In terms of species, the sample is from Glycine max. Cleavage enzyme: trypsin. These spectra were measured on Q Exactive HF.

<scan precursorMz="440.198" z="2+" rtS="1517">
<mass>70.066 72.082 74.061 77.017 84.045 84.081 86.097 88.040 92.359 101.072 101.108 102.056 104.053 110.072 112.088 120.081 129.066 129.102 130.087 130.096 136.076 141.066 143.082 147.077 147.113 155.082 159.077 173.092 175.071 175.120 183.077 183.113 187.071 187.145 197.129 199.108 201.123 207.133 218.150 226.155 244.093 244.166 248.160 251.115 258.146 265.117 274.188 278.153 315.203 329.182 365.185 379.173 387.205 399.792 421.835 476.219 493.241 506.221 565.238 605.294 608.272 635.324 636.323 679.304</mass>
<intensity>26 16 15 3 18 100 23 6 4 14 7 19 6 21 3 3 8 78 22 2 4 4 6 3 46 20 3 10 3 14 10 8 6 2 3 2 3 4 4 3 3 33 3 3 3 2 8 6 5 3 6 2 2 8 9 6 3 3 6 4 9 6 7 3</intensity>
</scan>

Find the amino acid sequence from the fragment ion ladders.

With m/z 440.198 and charge 2+, the precursor has a neutral mass of 878.381 Da.

y ions: C-terminus first, starting mass water plus a proton (19.018):
y1 147.113: +128.095 = K
y2 278.153: +131.040 = M
y3 365.185: +87.032 = S
y4 493.241: +128.056 = Q
y5 608.272: +115.031 = D
y6 679.304: +71.032 = A
From the last y ion up to MH+: 200.08 = maybe A + E; order not shown

Reading, N- to C-terminus: <gap 200.08>ADQSMK (unresolved stretches are given as masses).

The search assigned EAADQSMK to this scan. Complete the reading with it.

200.08 = EA (calculated 200.080)
The whole peptide comes to 878.380 Da, against 878.381 measured.

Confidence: almost certain, 99%
Fragment annotation: K-NH3 immonium at 84.081; y1-H2O at 129.102; y1 at 147.113; y1-NH3 at 130.087; a1 at 102.056; E-H2O immonium at 84.045; Q immonium at 101.072; a2 at 173.092; b2-H2O at 183.077; y5 at 608.272; K immonium at 101.108; y3 at 365.185; D immonium at 88.040; y4-NH3 at 476.219; M immonium at 104.053; y2 at 278.153; y6 at 679.304; y4 at 493.241